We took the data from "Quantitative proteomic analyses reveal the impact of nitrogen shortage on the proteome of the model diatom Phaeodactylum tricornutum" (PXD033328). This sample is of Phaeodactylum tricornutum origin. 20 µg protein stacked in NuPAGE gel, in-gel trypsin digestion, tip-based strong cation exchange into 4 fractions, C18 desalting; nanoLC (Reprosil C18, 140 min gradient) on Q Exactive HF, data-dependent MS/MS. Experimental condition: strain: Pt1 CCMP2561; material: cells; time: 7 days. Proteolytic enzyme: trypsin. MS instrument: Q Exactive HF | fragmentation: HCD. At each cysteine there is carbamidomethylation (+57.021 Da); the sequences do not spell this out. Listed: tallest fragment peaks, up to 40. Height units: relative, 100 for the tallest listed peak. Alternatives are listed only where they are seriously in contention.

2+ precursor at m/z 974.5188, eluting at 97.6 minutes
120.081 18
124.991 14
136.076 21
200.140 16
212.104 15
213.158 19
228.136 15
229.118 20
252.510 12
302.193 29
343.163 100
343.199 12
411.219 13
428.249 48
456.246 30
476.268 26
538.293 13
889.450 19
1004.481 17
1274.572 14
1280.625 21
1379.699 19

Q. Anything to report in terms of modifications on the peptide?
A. No, none.

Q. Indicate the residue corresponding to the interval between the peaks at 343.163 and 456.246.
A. The separation is 113.083, consistent with leucine or isoleucine (L/I) at residue mass 113.084.

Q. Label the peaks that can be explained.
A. imm. Y 136.076 | int(IV) 213.158 | b2 229.118 | b3 343.163 | a4 428.249 | b4 456.246 | y4 476.268 | y8 889.450 | y9 1004.481 | y11 1280.625 | y12 1379.699

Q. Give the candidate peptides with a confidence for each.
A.
- LDNLIVLYDANEVTLDK - 99%

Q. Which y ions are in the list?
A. y4, y8, y9, y11 and y12.